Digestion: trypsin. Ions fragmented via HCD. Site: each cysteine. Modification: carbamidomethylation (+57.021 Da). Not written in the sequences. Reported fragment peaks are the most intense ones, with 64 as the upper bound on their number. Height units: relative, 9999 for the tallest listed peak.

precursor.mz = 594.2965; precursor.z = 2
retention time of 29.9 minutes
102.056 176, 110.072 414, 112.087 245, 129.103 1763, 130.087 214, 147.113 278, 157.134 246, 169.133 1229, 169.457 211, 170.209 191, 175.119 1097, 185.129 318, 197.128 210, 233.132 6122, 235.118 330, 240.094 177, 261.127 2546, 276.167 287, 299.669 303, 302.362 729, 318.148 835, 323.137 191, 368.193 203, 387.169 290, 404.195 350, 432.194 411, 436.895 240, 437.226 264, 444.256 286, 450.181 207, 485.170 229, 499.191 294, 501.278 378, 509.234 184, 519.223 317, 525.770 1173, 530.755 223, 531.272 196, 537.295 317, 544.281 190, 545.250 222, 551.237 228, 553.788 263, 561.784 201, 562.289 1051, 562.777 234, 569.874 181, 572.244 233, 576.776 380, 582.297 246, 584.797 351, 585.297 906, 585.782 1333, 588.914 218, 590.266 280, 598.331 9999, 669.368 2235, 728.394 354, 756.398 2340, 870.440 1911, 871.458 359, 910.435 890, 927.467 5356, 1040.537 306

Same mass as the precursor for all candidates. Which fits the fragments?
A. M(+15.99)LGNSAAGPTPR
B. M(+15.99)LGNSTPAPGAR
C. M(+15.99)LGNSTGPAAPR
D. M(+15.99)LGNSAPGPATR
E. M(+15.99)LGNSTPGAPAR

M(+15.99)LGNSAPGPATR, labeled D.

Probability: 0.99
What each peak is:
112.087 imm(R-NH3)
175.119 y1
197.128 b2-CH4SO
233.132 a2
261.127 b2
276.167 y2
299.669 y6++
318.148 b3
368.193 b4-CH4SO
404.195 a4
432.194 b4
444.256 y4
501.278 y5
519.223 b5
572.244 b6-H2O
585.782 p-NH3++
590.266 b6
598.331 y6
669.368 y7
756.398 y8
870.440 y9
910.435 y10-NH3
927.467 y10